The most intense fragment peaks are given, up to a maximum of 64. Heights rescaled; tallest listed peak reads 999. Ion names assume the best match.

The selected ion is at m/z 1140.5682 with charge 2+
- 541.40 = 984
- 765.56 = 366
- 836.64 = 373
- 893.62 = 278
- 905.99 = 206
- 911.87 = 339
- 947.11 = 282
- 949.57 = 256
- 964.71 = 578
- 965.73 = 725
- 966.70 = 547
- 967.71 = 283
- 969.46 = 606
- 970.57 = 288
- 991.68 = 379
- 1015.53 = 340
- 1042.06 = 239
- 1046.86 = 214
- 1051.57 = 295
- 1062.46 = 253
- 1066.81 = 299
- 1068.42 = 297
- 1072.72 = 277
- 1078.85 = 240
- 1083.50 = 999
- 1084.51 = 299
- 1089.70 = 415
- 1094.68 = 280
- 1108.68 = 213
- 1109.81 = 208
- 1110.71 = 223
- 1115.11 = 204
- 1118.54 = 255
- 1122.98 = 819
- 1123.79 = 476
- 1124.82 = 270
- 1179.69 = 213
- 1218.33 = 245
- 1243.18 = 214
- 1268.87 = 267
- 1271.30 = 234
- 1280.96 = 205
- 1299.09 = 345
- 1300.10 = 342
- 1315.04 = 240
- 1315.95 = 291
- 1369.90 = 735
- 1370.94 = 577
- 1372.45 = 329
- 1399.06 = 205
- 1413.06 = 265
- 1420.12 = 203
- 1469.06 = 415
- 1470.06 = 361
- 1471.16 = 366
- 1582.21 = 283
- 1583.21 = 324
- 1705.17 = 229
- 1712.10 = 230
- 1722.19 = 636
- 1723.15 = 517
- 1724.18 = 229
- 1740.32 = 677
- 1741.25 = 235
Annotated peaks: 541.40 y5+; 765.56 y7+; 836.64 y8+; 893.62 b9-H2O+; 911.87 b9+; 949.57 y9+; 1083.50 y20++; 1268.87 y11+; 1369.90 y12+; 1370.94 y12+ 13C; 1469.06 y13+; 1470.06 y13+ 13C; 1582.21 y14+; 1583.21 y14+ 13C; 1712.10 a16+; 1740.32 b16+; 1741.25 b16+ 13C
Proposed peptide: DAIGNDILVTEW(+3.99)LASHPPGDR
ID confidence: 0.85
Mods: oxidation to kynurenine on W12 | Elemental formula: C99H154N28O34 | Calculated monoisotopic mass: 2279.1182 Da | Explained intensity: 33%

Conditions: Sampled organism(s): Selaginella moellendorffii. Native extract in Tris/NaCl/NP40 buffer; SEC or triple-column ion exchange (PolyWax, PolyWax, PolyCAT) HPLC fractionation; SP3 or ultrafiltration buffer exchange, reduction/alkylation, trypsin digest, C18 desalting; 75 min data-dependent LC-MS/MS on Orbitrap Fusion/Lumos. Sample details: run type: fraction series; material: green tissue; extract: native protein extract, size exclusion chromatography; fraction: SEC fraction 12. The peptides come from proteins digested with trypsin. Which instrument? Orbitrap Fusion Lumos. Fragment tolerance: 0.5 m/z.